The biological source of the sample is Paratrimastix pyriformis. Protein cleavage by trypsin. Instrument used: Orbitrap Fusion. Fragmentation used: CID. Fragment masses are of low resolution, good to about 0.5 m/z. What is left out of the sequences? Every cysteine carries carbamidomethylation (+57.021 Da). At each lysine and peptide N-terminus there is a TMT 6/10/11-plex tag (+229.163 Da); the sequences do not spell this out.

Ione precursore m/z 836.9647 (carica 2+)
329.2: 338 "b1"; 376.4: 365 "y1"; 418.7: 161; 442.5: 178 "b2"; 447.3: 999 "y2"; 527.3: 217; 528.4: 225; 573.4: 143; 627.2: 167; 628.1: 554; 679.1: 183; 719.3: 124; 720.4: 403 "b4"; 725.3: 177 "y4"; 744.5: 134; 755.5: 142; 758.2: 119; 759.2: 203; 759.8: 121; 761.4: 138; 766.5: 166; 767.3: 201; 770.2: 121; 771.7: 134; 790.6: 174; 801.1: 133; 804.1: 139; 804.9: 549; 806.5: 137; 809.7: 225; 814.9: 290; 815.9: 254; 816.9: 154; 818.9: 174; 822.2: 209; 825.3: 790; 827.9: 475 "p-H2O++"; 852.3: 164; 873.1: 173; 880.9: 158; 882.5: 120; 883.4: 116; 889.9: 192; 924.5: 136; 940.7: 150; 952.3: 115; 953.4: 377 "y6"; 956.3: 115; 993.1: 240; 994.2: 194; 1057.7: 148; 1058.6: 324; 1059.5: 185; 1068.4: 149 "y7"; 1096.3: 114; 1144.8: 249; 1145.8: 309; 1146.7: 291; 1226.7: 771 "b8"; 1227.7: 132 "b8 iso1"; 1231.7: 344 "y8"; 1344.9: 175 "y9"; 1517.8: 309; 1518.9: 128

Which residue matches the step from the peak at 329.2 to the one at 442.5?
The peaks are 113.3 apart, matching leucine or isoleucine (L/I) with residue mass 113.1.

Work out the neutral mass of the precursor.
Take the m/z, subtract 1.00728, multiply what remains by 2, and you get 1671.915 Da.

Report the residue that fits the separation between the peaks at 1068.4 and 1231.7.
Gap 163.3: tyrosine (Y), residue mass 163.1.

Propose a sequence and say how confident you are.
VIYDDIYDAK
Confidence in the match: very strong, 99%

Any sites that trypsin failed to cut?
It has none.

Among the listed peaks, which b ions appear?
b1, b2, b4 and b8.